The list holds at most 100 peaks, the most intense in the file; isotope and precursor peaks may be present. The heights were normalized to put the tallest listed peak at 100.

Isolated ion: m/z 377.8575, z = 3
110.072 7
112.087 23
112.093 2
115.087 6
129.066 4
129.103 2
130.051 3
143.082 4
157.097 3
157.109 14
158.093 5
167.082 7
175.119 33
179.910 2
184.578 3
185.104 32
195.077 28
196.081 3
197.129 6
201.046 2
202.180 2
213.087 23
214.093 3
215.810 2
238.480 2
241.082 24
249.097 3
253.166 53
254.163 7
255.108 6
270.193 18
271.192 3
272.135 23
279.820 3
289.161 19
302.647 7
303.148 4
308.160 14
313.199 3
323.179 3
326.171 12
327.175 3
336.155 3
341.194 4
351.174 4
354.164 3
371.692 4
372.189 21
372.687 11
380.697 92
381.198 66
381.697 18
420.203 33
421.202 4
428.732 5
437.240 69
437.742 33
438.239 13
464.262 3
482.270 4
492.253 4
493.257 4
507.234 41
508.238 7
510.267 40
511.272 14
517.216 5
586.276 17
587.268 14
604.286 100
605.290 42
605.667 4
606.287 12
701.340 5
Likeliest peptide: EEIRPSMNR 0.99
Mods: none
Error: +0.4 ppm
Explained intensity: 68%
Protein's organism: Homo sapiens
Annotation: imm. R-NH3 = 112.087, y1-H2O = 157.109, y1-NH3 = 158.093, y1 = 175.119, b2-H2O = 241.082, RP internal = 254.163, IR internal = 270.193, y2-NH3 = 272.135, y2 = 289.161, y5++ = 302.647, y5++ 13C = 303.148, RPS internal = 341.194, b3-H2O = 354.164, y6-H2O++ = 371.692, y6++ = 380.697, y6++ 13C = 381.198, y6++ 13C2 = 381.697, y3 = 420.203, y3 13C = 421.202, y7++ = 437.240, y7++ 13C = 437.742, y4 = 507.234, y4 13C = 508.238, b4-H2O = 510.267, b4-H2O 13C = 511.272, y5-H2O = 586.276, y5 = 604.286, y5 13C = 605.290

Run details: Species sampled: Homo sapiens. Which fragmentation method? HCD.